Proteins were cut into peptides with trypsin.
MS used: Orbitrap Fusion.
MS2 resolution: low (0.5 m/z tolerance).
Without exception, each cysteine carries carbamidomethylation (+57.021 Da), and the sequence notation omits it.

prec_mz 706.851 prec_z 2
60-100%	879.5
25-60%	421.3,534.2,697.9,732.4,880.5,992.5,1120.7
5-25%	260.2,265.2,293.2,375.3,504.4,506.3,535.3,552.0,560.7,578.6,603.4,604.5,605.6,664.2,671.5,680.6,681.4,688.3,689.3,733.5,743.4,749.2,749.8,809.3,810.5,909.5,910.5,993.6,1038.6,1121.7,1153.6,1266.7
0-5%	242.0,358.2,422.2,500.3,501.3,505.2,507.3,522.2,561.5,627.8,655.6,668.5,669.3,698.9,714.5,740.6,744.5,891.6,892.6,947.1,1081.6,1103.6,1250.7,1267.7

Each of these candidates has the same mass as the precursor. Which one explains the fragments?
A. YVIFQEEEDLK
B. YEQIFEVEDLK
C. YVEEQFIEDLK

B

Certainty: confident, 99%
Peak labels: y2 at 260.2 | a2 at 265.2 | b2 at 293.2 | y3 at 375.3 | b3 at 421.3 | b3 13C at 422.2 | y4 at 504.4 | y4 13C at 505.2 | a4 at 506.3 | b4 at 534.2 | b4 13C at 535.3 | y9-H2O^2 at 552.0 | y5 at 603.4 | y5 13C at 604.5 | b5 at 681.4 | p-H2O^2 at 697.9 | y6-H2O at 714.5 | y6 at 732.4 | y6 13C at 733.5 | b6 at 810.5 | y7 at 879.5 | y7 13C at 880.5 | b7-H2O at 891.6 | b7 at 909.5 | b7 13C at 910.5 | y8 at 992.5 | y8 13C at 993.6 | b8 at 1038.6 | y9-NH3 at 1103.6 | y9 at 1120.7 | y9 13C at 1121.7 | b9 at 1153.6 | b10 at 1266.7 | b10 13C at 1267.7